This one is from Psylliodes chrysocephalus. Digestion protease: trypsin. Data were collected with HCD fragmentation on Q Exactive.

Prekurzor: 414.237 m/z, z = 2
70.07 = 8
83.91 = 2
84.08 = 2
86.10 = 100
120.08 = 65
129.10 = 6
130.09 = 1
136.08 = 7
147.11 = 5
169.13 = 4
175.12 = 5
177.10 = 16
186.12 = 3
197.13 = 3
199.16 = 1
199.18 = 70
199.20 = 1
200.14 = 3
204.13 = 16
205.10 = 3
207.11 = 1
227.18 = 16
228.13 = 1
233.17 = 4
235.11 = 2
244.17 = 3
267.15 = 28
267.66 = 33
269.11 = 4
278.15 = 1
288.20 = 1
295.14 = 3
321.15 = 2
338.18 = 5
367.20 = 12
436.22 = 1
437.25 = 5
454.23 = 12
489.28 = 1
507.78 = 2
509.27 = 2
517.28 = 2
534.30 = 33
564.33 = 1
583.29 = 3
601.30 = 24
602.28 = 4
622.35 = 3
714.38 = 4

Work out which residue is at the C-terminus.
Lysine (K).

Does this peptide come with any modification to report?
No, there is none to report.

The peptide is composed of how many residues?
It has 7 residues.

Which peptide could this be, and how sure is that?
1. LLFSYGK, probability 0.99

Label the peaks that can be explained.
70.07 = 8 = unassigned
83.91 = 2 = unassigned
84.08 = 2 = imm. K-NH3
86.10 = 100 = imm. L/I
120.08 = 65 = imm. F
129.10 = 6 = y(1)-H2O
130.09 = 1 = y(1)-NH3
136.08 = 7 = imm. Y
147.11 = 5 = y(1)
169.13 = 4 = unassigned
175.12 = 5 = unassigned
177.10 = 16 = unassigned
186.12 = 3 = y(2)-H2O
197.13 = 3 = unassigned
199.16 = 1 = unassigned
199.18 = 70 = a(2)
199.20 = 1 = unassigned
200.14 = 3 = unassigned
204.13 = 16 = y(2)
205.10 = 3 = unassigned
207.11 = 1 = int. FS-CO
227.18 = 16 = b(2)
228.13 = 1 = unassigned
233.17 = 4 = unassigned
235.11 = 2 = int. FS
244.17 = 3 = unassigned
267.15 = 28 = unassigned
267.66 = 33 = unassigned
269.11 = 4 = unassigned
278.15 = 1 = unassigned
288.20 = 1 = unassigned
295.14 = 3 = unassigned
321.15 = 2 = unassigned
338.18 = 5 = unassigned
367.20 = 12 = y(3)
436.22 = 1 = y(4)-H2O
437.25 = 5 = unassigned
454.23 = 12 = y(4)
489.28 = 1 = unassigned
507.78 = 2 = unassigned
509.27 = 2 = unassigned
517.28 = 2 = unassigned
534.30 = 33 = unassigned
564.33 = 1 = unassigned
583.29 = 3 = y(5)-H2O
601.30 = 24 = y(5)
602.28 = 4 = unassigned
622.35 = 3 = unassigned
714.38 = 4 = y(6)

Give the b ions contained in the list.
b2.

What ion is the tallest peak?
At m/z 86.10 the ion is imm. L/I, which denotes the immonium ion of leucine or isoleucine.